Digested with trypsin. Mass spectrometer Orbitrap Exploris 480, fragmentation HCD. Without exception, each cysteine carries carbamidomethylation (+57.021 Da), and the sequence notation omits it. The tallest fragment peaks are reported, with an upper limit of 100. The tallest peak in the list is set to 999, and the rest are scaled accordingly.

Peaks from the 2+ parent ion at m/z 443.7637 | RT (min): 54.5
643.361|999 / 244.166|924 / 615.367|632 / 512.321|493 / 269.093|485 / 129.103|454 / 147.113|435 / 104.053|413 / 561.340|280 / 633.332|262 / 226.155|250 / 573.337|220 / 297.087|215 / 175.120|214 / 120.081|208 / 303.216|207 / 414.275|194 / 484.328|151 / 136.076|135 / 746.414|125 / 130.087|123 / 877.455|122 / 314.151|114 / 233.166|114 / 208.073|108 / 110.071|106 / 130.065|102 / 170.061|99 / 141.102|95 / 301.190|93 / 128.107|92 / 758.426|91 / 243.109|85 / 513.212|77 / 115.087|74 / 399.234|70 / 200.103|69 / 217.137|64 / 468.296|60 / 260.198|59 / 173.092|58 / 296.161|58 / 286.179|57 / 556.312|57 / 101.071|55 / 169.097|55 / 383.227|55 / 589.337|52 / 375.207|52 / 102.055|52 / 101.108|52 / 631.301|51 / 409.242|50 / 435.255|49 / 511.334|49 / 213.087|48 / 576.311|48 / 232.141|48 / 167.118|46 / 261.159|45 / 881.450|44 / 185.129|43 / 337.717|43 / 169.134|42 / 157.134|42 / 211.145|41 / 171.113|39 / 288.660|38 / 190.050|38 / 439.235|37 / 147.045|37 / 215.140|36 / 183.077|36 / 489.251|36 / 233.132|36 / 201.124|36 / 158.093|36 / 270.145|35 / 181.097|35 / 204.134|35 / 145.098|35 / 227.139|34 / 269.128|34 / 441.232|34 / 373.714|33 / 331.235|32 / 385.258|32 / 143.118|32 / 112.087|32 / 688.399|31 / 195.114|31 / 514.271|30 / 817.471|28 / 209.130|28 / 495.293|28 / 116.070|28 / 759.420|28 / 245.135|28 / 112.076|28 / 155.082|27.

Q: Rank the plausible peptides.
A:
* [Acetyl]-RVTIMPK 85%
* anything else 15%

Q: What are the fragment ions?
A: y1 147.113, y2 244.166, y3 375.207, y5 589.337, y6 688.399, b3 399.234, b4 512.321, b5 643.361, y1-H2O 129.103, y1-NH3 130.087, y2-H2O 226.155, y2-NH3 227.139, b4-NH3 495.293, a4 484.328, a5 615.367, precursor-NH3(2+) 435.255, immonium K 101.108, immonium M 104.053, immonium R-NH3 112.087